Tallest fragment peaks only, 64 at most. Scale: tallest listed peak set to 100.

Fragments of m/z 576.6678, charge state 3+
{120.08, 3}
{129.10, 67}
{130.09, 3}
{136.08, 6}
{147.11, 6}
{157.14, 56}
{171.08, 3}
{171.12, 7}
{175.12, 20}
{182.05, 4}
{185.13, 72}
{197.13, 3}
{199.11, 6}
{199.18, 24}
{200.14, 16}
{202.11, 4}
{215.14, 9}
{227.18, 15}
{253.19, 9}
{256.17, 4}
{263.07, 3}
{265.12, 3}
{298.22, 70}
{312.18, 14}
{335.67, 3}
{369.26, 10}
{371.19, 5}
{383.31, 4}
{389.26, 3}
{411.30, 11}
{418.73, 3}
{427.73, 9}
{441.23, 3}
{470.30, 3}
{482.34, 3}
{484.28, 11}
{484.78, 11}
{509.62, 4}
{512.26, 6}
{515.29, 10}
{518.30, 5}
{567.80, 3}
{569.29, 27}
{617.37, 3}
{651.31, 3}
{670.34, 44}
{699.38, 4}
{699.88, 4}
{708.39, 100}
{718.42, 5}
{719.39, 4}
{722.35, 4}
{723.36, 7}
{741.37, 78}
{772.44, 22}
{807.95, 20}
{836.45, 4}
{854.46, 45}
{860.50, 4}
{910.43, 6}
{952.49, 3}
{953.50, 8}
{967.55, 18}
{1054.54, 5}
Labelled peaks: 175.12 y1 +R, 389.26 y3 +TL, 518.30 y4 +E, 617.37 y5 +V, 718.42 y6 +T, 708.39 y12(2+), 772.44 y13(2+) +K, 515.29 y13(3+), 807.95 y14(2+) +A, 185.13 b2 +IA, 699.38 y12-H2O(2+), 699.88 y12-NH3(2+), 197.13 b4-NH3(2+), 157.14 a2
Peptide candidates:
1. IAKPSREEVTVETLR 99%
Mods: none | Calculated mass: 1726.9577 Da | Matched intensity: 34% | Bond coverage: 8 of 14 | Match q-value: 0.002 | Order not fixed by the main ion series: P4-V9, T13-L14
Apparently also in the isolation window: AIIIATGAEHR/2 at m/z 576.34, with 298.22 b3, 312.18 y2, 411.30 b4, 441.23 y3, 482.34 b5, 512.26 y4, 569.29 y5, 670.34 y6, 741.37 y7, 854.46 y8, 967.55 y9

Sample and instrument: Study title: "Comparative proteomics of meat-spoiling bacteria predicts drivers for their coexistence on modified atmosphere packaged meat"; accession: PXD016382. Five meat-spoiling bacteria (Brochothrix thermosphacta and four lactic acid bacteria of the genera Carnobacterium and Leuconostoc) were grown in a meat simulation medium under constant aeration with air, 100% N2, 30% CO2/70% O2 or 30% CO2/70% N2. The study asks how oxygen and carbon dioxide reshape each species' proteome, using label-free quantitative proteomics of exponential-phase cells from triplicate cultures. Experimental condition: material: bacterial cells; medium: meat simulation medium; time: exponential growth phase. Digested with trypsin. MS instrument: Q Exactive HF-X | fragmentation: HCD.